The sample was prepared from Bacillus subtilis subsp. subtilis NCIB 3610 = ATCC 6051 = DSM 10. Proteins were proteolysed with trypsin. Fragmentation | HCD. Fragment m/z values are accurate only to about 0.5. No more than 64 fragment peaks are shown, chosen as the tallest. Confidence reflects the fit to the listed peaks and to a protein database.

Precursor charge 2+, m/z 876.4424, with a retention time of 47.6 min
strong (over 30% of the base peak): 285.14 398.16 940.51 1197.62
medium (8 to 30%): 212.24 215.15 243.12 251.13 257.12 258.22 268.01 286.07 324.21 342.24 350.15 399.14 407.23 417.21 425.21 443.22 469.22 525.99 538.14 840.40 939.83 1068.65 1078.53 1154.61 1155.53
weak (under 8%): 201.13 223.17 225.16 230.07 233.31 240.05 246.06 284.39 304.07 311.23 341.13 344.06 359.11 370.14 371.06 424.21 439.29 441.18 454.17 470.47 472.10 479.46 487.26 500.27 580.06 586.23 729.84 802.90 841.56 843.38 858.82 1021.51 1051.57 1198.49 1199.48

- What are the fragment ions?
  304.07 is y(2), 417.21 is y(3), 840.40 is y(6), 1154.61 is y(9), 802.90 is y(13)^2, 285.14 is b(2), 398.16 is b(3), 469.22 is b(4), 257.12 is a(2), 370.14 is a(3), 441.18 is a(4), 399.14 is b(3)+i, 841.56 is y(6)+i

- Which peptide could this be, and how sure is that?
  FHLAEGQELFYLER
Posterior probability: 99%
Runners-up: none

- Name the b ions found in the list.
  b2, b3 and b4.

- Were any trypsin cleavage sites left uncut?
  No.